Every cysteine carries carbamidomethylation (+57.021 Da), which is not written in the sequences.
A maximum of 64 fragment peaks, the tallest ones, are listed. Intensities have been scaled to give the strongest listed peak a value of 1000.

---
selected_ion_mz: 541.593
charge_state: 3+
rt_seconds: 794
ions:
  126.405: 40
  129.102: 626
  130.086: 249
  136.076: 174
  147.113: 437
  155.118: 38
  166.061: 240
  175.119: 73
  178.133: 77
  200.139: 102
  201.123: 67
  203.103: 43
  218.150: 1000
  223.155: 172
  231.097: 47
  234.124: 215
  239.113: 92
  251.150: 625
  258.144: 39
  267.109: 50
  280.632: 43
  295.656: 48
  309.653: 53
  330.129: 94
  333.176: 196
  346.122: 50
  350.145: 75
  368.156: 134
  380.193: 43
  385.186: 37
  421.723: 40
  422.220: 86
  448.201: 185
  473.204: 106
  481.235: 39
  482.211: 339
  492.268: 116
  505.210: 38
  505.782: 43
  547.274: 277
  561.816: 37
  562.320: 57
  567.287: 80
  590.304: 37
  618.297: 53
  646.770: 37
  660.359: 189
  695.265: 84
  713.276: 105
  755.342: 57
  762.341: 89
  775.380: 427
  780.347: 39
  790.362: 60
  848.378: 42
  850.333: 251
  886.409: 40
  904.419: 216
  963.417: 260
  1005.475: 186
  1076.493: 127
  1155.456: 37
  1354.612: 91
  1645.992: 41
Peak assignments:
* 147.113 = y_1
* 218.150 = y_2
* 333.176 = y_3
* 448.201 = y_4
* 547.274 = y_5
* 660.359 = y_6
* 775.380 = y_7
* 904.419 = y_8
* 1005.475 = y_9
* 755.342 = y_13^2
* 251.150 = b_2
* 380.193 = b_3
* 481.235 = b_4
* 618.297 = b_5
* 309.653 = b_5^2
* 848.378 = b_7
* 963.417 = b_8
* 482.211 = b_8^2
* 1076.493 = b_9
* 129.102 = y_1-18
* 130.086 = y_1-17
* 200.139 = y_2-18
* 201.123 = y_2-17
* 886.409 = y_8-18
* 1354.612 = y_12-18
* 473.204 = b_8-18^2
* 223.155 = a_2
* 590.304 = a_5
* 203.103 = internal ET-28
* 231.097 = internal ET
* 239.113 = internal TH
* 267.109 = internal HE
* 330.129 = internal VDD
* 346.122 = internal TED
* 350.145 = internal HET-18
* 368.156 = internal HET
* 505.210 = internal HETH
Likeliest peptide: LHETHTEDIVDDAK (prob. 99%)
Modifications: none
Molecular formula: C68H107N19O27
Theoretical neutral mass: 1621.7584 Da
Share of listed intensity explained: 76%
Cleavages seen: 13 of 13
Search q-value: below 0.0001
Protein's organism: Sordaria macrospora
Order taken from the database: none

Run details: Species: Sordaria macrospora. The sample: strain: R19027 (wild type); genotype: wild type; genome: PRJNA391581; material: mycelium; time: 7 days; medium: BMM liquid medium; method: trypsin digestion, pH 8. Cleavage enzyme: trypsin.